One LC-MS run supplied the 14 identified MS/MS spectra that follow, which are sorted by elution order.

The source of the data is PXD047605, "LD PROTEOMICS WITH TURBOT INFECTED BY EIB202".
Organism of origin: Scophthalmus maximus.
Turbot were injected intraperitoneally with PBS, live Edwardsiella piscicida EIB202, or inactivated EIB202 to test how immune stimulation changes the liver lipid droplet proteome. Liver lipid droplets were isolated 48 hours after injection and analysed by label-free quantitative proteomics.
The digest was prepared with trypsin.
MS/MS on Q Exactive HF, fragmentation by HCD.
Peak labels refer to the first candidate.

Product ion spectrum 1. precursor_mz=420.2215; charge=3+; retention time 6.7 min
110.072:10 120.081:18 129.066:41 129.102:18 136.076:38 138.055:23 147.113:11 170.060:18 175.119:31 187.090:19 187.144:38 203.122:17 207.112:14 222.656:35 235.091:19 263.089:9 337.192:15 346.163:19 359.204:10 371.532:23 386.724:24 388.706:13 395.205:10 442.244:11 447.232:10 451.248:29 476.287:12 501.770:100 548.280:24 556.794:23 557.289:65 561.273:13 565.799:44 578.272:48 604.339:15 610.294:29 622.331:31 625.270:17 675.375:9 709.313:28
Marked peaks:
175.12: y1+ +R
222.66: y3++ +LR
337.19: y5++ +ND
386.72: y6++ +V
451.25: y7++ +E
501.77: y8++ +T
565.80: y9++ +Q
129.07: b2+ +GA
442.24: y7-H2O++
556.79: y9-H2O++
557.29: y9-NH3++
Suggested sequence: GAQTEVNDLRR (0.99)
Backbone bonds with an ion: 7 of 10
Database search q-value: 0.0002
Residues whose order the peaks leave open: G1-A2, N7-D8, L9-R10

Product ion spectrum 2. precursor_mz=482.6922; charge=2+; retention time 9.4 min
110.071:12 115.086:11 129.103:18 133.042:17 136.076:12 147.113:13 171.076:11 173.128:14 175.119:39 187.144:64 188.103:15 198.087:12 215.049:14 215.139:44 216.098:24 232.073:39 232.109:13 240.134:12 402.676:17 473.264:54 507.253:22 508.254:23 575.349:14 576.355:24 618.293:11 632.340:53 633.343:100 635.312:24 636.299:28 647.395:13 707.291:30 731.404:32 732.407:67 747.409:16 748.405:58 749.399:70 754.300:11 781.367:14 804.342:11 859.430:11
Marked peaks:
175.12: y1+ +R
707.29: y5+
804.34: y6+ +P
402.68: y6++
133.04: a1+
Suggested sequence: C[Carbamidomethyl]PAWC[Carbamidomethyl]DR (0.90)
Backbone bonds with an ion: 3 of 6
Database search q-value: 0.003
Residues whose order the peaks leave open: A3-D6

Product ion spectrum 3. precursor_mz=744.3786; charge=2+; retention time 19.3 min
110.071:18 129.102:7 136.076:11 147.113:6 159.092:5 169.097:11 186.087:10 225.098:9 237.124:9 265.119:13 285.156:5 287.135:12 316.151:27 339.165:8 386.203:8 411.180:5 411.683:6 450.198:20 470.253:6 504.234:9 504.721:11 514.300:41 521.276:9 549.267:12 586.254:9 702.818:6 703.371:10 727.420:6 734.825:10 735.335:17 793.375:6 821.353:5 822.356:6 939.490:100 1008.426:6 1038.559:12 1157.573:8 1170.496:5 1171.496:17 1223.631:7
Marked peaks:
147.11: y1+ +K
514.30: y5+
939.49: y9+
470.25: y9++
1038.56: y10+ +V
1223.63: y12+ +GQ
265.12: b2+ +YT
450.20: b4+ +GQ
549.27: b5+ +V
129.10: y1-H2O+
237.12: a2+
186.09: int GQ
285.16: int GQV
287.14: int TGQ
386.20: int TGQV
136.08: imm(Y)
Suggested sequence: YTGQVPDNVPGNVK (0.90)
Backbone bonds with an ion: 5 of 13
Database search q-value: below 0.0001
Residues whose order the peaks leave open: Y1-T2, G3-Q4, P6-V9, P10-V13

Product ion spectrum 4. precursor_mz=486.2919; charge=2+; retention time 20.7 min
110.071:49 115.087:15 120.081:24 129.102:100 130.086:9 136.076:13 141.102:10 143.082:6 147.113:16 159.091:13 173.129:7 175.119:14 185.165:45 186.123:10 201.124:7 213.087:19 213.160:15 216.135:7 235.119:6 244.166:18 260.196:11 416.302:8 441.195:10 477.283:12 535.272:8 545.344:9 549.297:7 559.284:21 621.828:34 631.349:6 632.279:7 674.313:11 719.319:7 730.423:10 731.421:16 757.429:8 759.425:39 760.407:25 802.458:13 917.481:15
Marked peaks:
147.11: y1+ +K
244.17: y2+ +P
759.43: y7+
213.16: b2+ +LV
129.10: y1-H2O+
130.09: y1-NH3+
185.17: a2+
477.28: precursor-H2O++
Suggested sequence: LVTATLEPK (0.90)
Backbone bonds with an ion: 3 of 8
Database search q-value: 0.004
Residues whose order the peaks leave open: L1-V2, T3-E7

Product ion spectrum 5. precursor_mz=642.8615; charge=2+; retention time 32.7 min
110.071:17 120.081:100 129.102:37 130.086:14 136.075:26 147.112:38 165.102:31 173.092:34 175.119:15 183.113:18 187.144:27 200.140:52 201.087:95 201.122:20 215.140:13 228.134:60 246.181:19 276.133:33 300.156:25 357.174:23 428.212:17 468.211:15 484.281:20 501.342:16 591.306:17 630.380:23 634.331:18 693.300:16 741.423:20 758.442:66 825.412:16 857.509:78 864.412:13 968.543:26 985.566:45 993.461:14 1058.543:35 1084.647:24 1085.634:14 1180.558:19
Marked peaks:
147.11: y1+ +K
501.34: y4+ +LQL
630.38: y5+ +E
758.44: y6+ +Q
857.51: y7+ +V
985.57: y8+ +Q
1084.65: y9+ +V
201.09: b2+ +AE
300.16: b3+ +V
428.21: b4+ +Q
129.10: y1-H2O+
130.09: y1-NH3+
741.42: y6-NH3+
968.54: y8-NH3+
484.28: y8-H2O++
173.09: a2+
200.14: int VQ-CO
228.13: int VQ
357.17: int EVQ
Suggested sequence: AEVQVQELQLK (0.99)
Backbone bonds with an ion: 7 of 10
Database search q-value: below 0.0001
Residues whose order the peaks leave open: A1-E2, L8-L10

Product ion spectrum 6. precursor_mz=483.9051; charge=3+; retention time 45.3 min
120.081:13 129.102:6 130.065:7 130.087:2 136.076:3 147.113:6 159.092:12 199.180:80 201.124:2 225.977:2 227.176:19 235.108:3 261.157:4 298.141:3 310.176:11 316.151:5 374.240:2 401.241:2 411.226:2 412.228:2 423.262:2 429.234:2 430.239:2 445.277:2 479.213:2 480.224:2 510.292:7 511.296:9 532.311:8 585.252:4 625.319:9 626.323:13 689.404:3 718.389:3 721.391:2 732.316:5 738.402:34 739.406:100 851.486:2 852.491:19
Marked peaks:
147.11: y1+ +K
261.16: y3+ +GG
374.24: y4+ +L
445.28: y5+ +A
532.31: y6+ +S
718.39: y7+ +W
585.25: b5+
732.32: b6+ +F
129.10: y1-H2O+
130.09: y1-NH3+
120.08: imm(F)
159.09: imm(W)
Suggested sequence: KEPDDFWSALGGK (0.90)
Backbone bonds with an ion: 7 of 12
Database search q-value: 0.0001
Residues whose order the peaks leave open: K1-D5

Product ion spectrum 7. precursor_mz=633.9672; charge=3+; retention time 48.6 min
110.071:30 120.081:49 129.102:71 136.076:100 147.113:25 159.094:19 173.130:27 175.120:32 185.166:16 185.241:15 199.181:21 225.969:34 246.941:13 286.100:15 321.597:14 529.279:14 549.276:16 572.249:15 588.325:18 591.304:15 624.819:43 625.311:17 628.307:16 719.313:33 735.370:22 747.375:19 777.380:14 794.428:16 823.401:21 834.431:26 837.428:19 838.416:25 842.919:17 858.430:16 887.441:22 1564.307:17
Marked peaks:
147.11: y1+ +K
588.33: y5+
735.37: y6+ +M[Oxidation]
834.43: y7+ +V
591.30: y10++ +PSY
572.25: b5+
719.31: b6+ +F
129.10: y1-H2O+
628.31: precursor-NH3+++
110.07: imm(H)
120.08: imm(F)
136.08: imm(Y)
Suggested sequence: FHEASFPSYVM[Oxidation]DVINK (0.90)
Backbone bonds with an ion: 6 of 15
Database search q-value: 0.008
Residues whose order the peaks leave open: F1-S5, P7-Y9, D12-N15

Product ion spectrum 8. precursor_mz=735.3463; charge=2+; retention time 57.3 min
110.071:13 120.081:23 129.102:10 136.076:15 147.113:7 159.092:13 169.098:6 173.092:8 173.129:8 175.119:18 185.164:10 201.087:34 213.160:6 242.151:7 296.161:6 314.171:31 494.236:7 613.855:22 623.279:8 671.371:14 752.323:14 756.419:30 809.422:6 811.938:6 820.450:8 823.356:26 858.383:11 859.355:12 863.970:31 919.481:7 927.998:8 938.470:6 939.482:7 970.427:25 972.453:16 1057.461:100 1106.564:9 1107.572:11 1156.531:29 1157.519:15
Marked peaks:
175.12: y1+ +R
494.24: y4+ +FGD
623.28: y5+ +E
752.32: y6+ +E
823.36: y7+ +A
970.43: y8+ +F
1057.46: y9+ +S
1156.53: y10+ +V
201.09: b2+ +EA
314.17: b3+ +L
296.16: b3-H2O+
173.09: a2+
185.16: int LV-CO
213.16: int LV
120.08: imm(F)
Suggested sequence: EALVSFAEEFGDR (0.99)
Backbone bonds with an ion: 9 of 12
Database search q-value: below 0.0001
Residues whose order the peaks leave open: E1-A2, F10-D12

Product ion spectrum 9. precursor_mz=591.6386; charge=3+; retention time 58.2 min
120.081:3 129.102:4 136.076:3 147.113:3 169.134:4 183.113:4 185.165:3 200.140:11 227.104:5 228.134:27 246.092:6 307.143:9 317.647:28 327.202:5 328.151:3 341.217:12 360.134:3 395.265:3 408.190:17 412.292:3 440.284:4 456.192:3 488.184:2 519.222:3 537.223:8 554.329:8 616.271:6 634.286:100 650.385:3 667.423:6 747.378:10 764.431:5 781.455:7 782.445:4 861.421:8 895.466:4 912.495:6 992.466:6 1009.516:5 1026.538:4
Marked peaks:
147.11: y1+ +K
307.14: y2+ +C[Carbamidomethyl]
408.19: y3+ +T
634.29: y5+ +PE
317.65: y5++
747.38: y6+ +I
861.42: y7+ +N
992.47: y8+ +M
228.13: b2+ +IN
341.22: b3+ +L
440.28: b4+ +V
554.33: b5+ +N
781.46: b7+ +LN
912.50: b8+ +M
1026.54: b9+ +N
129.10: y1-H2O+
519.22: y4-H2O+
616.27: y5-H2O+
650.39: b6-NH3+
764.43: b7-NH3+
895.47: b8-NH3+
1009.52: b9-NH3+
200.14: a2+
412.29: a4+
227.10: int PE
246.09: int NM
327.20: int NLV
328.15: int PET
360.13: int NMN
488.18: int PETC[Carbamidomethyl]
Suggested sequence: INLVNLNMNIPETC[Carbamidomethyl]K (0.99)
Backbone bonds with an ion: 11 of 14
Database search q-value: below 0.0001
Species: Scophthalmus maximus
Residues whose order the peaks leave open: I1-N2, L6-N7, P11-E12

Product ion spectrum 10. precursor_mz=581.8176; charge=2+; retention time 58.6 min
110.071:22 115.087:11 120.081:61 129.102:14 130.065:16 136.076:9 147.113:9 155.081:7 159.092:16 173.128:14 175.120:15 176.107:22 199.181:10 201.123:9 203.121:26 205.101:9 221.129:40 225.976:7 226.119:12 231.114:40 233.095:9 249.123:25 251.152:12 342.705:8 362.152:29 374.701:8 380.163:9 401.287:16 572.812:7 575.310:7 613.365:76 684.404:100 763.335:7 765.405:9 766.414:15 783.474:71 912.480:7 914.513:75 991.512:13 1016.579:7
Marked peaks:
175.12: y1+ +R
401.29: y3+ +LL
613.37: y5+ +PD
684.40: y6+ +A
342.71: y6++
783.47: y7+ +V
914.51: y8+ +M
249.12: b2+ +FT
380.16: b3+ +M
231.11: b2-H2O+
362.15: b3-H2O+
221.13: a2+
572.81: precursor-H2O++
205.10: int TM-CO
233.10: int TM
120.08: imm(F)
Suggested sequence: FTMVAPDLLR (0.99)
Backbone bonds with an ion: 6 of 9
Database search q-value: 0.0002
Residues whose order the peaks leave open: F1-T2, P6-D7

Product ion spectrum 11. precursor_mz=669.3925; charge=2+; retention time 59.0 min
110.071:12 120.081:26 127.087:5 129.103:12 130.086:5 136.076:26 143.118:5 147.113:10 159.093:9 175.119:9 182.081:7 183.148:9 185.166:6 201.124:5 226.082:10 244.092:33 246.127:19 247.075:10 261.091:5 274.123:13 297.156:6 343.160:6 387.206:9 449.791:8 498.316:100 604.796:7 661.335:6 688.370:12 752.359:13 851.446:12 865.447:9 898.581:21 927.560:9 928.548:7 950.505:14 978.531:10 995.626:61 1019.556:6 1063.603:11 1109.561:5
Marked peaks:
175.12: y1+ +R
898.58: y8+
449.79: y8++
995.63: y9+ +P
498.32: y9++
244.09: b2+ +EN
343.16: b3+ +V
226.08: b2-H2O+
201.12: int SL
Suggested sequence: ENVPPSLLLLSR (0.90)
Backbone bonds with an ion: 4 of 11
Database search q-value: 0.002
Species: Scophthalmus maximus
Residues whose order the peaks leave open: E1-N2, P5-S11

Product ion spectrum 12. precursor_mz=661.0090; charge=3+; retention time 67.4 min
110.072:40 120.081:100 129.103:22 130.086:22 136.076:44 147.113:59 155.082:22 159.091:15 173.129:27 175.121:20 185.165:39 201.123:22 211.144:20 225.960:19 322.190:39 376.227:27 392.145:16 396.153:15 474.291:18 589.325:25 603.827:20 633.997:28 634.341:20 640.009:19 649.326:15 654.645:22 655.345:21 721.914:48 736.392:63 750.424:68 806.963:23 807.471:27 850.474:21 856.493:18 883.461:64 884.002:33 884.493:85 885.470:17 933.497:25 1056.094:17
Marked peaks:
147.11: y1+ +K
173.13: y3++ +VV
474.29: y4+ +E
589.33: y5+ +D
736.39: y6+ +F
883.46: y7+ +F
201.12: b2+ +SL
850.47: b8+
129.10: y1-H2O+
130.09: y1-NH3+
649.33: b6-NH3+
933.50: b9-H2O+
655.35: precursor-NH3+++
392.15: int FDE
110.07: imm(H)
120.08: imm(F)
Suggested sequence: SLLHSQLATM[Oxidation]FFDEVVK (0.99)
Backbone bonds with an ion: 8 of 16
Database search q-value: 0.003
Residues whose order the peaks leave open: S1-L2, L3-A8, T9-M10

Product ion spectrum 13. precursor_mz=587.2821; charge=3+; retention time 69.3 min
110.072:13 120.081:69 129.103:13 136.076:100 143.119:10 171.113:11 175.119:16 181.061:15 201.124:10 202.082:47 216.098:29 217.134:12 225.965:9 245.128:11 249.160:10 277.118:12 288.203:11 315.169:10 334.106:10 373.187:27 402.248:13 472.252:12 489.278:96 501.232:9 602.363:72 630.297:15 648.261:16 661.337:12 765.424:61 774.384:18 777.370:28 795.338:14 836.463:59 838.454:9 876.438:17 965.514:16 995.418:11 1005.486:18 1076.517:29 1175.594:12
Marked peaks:
175.12: y1+ +R
288.20: y2+ +L
402.25: y3+ +N
489.28: y4+ +S
602.36: y5+ +I
765.42: y6+ +Y
836.46: y7+ +A
965.51: y8+ +E
202.08: b2+ +SN
315.17: b3+ +I
501.23: b5+ +DA
648.26: b6+ +M[Oxidation]
795.34: b7+ +F
995.42: b9+ +EA
472.25: y4-NH3+
201.12: int IS
277.12: int FE
334.11: int DAM[Oxidation]
120.08: imm(F)
136.08: imm(Y)
Suggested sequence: SNIDAM[Oxidation]FEAYISNLR (0.99)
Backbone bonds with an ion: 12 of 14
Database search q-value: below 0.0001
Residues whose order the peaks leave open: S1-N2, D4-A5

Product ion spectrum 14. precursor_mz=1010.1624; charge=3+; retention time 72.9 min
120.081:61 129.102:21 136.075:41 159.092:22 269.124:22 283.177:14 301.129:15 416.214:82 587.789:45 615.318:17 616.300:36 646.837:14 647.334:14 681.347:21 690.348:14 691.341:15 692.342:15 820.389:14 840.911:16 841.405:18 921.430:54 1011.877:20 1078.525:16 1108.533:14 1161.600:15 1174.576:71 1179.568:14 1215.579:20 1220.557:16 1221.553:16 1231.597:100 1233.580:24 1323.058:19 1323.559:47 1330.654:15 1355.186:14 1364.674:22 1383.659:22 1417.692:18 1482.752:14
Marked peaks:
416.21: y4+
691.34: y6+ +FQ
820.39: y7+ +E
921.43: y8+ +T
1174.58: y11+ +PGV
587.79: y11++
1231.60: y12+ +G
616.30: y12++
1330.65: y13+ +V
1417.69: y14+ +S
1355.19: y27++
615.32: b6+
1108.53: b11+
1179.57: b12+ +A
1383.66: b14+ +GF
692.34: b14++
1482.75: b15+ +V
129.10: y1-H2O+
840.91: b17-H2O++
120.08: imm(F)
841.41: b17-H2O++ 13C
Suggested sequence: DGFPVVLGHEGAGFVESVGPGVTEFQPGDK (0.90)
Backbone bonds with an ion: 14 of 29
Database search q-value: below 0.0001
Residues whose order the peaks leave open: D1-F3, P4-V6, L7-G11, G13-F14, P20-V22, F25-Q26, P27-K30